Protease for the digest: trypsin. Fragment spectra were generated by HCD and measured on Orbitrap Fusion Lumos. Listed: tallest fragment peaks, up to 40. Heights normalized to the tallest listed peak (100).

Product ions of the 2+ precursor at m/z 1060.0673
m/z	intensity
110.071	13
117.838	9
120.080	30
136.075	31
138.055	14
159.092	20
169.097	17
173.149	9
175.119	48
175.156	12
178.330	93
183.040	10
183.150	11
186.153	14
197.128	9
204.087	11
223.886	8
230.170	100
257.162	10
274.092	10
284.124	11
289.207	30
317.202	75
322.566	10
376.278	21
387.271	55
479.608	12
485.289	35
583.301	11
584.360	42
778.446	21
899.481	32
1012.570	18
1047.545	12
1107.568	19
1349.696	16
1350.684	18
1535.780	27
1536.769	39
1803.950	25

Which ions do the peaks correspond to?
imm(Y) at 136.08, imm(W) at 159.09, int PA at 169.10, y1 at 175.12, tag ion at 230.17, y2-NH3 at 257.16, a1 at 289.21, b1 at 317.20, y3 at 387.27, b3 at 485.29, b4 at 584.36, y6 at 778.45, b6 at 899.48, b7 at 1012.57, y9 at 1107.57, y11 at 1349.70, y12 at 1535.78

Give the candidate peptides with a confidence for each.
{"(tmt)-SPAVWELAEEYLDIVR": "99%"}

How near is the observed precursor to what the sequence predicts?
We calculate m/z 1060.0673, so the error is 0.0 ppm.

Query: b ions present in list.
b1, b3, b4, b6 and b7.